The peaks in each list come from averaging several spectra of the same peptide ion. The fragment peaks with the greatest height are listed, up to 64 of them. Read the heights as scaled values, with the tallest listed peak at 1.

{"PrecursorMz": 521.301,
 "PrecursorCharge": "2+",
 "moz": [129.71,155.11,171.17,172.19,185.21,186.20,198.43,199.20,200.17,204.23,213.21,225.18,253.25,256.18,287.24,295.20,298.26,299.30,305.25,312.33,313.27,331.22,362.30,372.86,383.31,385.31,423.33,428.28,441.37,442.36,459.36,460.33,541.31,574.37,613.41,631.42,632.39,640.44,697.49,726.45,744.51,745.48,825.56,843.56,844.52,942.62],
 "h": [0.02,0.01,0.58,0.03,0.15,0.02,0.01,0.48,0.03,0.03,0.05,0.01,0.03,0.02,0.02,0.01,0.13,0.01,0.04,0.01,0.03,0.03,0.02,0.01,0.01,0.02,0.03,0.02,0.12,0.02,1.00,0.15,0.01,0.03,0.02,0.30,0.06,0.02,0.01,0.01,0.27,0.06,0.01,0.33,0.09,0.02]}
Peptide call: VVVIGDPGTGK (99%)
Chemical formula: C46H80N12O15
Bonds covered: 8 of 10
Order not shown by the fragments: G10-K11
Ions assigned:
171.17 → a2
199.20 → b2
204.23 → y2
298.26 → b3
305.25 → y3
362.30 → y4
441.37 → y5-H2O
459.36 → y5
460.33 → y5 iso1
574.37 → y6
631.42 → y7
632.39 → y7 iso1
744.51 → y8
745.48 → y8 iso1
843.56 → y9
844.52 → y9 iso1

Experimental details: The sample was taken from Zea mays. MS2 fragmentation method: HCD. Fragment tolerance: 0.5 m/z.